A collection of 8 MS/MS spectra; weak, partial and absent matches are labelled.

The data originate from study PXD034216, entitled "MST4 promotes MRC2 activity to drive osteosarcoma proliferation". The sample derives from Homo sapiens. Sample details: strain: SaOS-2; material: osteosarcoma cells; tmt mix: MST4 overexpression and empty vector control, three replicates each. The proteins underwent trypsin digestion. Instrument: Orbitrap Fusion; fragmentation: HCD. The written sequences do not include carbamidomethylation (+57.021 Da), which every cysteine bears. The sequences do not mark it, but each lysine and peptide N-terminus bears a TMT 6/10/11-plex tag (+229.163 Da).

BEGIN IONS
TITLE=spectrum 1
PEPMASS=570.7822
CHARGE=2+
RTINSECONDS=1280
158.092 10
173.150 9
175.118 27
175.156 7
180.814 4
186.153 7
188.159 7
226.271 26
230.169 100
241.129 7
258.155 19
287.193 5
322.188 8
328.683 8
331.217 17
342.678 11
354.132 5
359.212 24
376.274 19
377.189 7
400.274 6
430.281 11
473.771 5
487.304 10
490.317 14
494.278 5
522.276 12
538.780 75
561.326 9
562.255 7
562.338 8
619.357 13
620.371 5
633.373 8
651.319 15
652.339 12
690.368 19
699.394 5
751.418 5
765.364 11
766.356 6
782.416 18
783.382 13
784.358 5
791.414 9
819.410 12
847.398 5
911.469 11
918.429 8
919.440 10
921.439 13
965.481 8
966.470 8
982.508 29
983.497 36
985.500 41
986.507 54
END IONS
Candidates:
1. TVMEEM(ox)R [fairly high, 85%]
Peak assignments: 175.118 y1, 331.217 b1, 430.281 b2, 561.326 b3, 690.368 b4, 819.410 b5, 158.092 y1-NH3, 258.155 y2-CH4SO, 791.414 a5, 538.780 prec-CH4SO++, 230.169 intact tag

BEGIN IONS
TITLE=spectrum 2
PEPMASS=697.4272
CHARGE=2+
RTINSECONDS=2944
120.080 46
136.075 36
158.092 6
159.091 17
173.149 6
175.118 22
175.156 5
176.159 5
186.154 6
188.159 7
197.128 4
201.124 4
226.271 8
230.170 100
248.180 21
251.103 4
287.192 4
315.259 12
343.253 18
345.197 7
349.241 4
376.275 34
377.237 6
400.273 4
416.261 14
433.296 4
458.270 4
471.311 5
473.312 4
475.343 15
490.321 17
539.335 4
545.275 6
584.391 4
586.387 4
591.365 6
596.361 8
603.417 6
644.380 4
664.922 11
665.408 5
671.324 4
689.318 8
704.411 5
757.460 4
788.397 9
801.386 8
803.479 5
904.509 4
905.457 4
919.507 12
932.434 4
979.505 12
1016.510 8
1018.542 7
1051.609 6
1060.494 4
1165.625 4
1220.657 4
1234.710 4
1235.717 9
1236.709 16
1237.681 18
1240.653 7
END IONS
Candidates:
1. LFTVNDVK [fairly high, 85%]
Peak assignments: 376.275 y1, 475.343 y2, 704.411 y4, 803.479 y5, 343.253 b1, 490.321 b2, 591.365 b3, 919.507 b6, 315.259 a1, 120.080 Imm-F, 230.170 intact tag

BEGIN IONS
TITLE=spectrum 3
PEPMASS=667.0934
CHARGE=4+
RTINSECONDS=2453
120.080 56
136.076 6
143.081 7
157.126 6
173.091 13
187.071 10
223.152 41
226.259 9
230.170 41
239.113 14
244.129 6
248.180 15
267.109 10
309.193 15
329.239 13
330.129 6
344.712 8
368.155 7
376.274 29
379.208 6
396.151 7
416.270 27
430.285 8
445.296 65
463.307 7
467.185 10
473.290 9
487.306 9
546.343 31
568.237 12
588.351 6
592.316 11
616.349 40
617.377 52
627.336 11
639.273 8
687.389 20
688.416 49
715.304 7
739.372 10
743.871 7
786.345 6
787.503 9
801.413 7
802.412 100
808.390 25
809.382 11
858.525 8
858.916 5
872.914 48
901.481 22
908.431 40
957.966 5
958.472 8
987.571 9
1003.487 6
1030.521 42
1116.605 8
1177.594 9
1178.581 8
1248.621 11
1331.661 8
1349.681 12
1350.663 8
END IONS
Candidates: unidentified

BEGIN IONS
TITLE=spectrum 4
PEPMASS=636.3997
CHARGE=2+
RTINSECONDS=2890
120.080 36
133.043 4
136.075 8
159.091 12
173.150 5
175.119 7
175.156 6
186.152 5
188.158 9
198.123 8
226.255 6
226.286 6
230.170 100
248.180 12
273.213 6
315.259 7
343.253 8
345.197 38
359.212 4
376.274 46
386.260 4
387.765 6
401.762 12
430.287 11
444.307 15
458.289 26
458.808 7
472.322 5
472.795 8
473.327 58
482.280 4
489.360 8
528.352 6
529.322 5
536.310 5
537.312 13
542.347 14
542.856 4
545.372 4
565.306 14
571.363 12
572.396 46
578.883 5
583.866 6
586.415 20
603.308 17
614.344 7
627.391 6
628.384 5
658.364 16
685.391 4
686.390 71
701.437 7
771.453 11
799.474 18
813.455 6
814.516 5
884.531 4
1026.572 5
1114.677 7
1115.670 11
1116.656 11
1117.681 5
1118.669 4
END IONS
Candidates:
1. DIIDIPK [fairly high, 90%]
Peak assignments: 376.274 y1, 473.327 y2, 586.415 y3, 701.437 y4, 814.516 y5, 345.197 b1, 571.363 b3, 686.390 b4, 799.474 b5, 430.287 a2, 627.391 prec-H2O++, 230.170 intact tag

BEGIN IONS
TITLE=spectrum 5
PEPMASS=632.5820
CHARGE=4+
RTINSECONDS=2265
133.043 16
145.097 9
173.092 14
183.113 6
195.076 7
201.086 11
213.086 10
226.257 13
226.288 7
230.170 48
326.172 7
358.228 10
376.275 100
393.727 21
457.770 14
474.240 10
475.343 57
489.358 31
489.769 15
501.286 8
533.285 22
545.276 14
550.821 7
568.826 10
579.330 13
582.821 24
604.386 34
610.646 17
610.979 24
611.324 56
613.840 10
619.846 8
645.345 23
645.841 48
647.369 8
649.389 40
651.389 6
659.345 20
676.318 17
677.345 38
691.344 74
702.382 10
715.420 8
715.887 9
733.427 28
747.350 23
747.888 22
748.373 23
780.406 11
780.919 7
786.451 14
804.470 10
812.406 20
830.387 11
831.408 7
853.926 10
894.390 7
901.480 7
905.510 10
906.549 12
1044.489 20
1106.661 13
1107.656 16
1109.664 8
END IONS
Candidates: not identified

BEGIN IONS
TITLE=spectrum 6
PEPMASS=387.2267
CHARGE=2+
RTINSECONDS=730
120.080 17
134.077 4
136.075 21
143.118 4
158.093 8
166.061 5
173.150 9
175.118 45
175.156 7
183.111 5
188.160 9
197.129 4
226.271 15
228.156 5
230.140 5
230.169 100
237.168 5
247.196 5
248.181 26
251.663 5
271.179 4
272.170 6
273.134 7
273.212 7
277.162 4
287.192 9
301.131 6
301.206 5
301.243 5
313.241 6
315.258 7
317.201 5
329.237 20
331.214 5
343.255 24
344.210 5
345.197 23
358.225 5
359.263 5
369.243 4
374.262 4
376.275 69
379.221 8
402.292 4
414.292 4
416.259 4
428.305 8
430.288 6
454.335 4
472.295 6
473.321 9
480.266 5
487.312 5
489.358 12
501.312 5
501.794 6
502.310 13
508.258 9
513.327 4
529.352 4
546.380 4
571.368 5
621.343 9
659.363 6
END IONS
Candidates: no peptide assigned

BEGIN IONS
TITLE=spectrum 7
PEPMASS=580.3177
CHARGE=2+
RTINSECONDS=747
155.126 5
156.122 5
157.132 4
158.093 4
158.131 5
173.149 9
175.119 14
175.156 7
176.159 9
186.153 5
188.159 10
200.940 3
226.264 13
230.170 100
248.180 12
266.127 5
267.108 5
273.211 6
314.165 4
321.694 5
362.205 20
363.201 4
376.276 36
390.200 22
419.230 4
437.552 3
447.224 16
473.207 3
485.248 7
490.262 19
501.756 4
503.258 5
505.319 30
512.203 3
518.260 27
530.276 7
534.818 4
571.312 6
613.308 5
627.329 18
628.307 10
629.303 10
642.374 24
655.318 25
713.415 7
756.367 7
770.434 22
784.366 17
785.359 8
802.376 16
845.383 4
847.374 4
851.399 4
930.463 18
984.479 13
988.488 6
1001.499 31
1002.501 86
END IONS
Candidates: unidentified

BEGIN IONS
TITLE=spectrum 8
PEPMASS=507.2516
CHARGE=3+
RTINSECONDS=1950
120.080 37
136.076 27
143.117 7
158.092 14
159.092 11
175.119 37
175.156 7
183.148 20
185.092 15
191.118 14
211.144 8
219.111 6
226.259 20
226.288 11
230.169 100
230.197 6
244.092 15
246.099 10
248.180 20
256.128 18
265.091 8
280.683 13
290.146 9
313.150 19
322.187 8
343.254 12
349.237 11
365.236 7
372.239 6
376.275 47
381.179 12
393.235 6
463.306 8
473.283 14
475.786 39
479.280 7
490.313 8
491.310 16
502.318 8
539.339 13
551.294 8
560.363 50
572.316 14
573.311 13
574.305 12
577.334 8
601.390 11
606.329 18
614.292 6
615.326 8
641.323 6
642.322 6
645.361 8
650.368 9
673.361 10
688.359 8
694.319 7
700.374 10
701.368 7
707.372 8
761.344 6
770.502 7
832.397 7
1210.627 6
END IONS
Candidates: no peptide assigned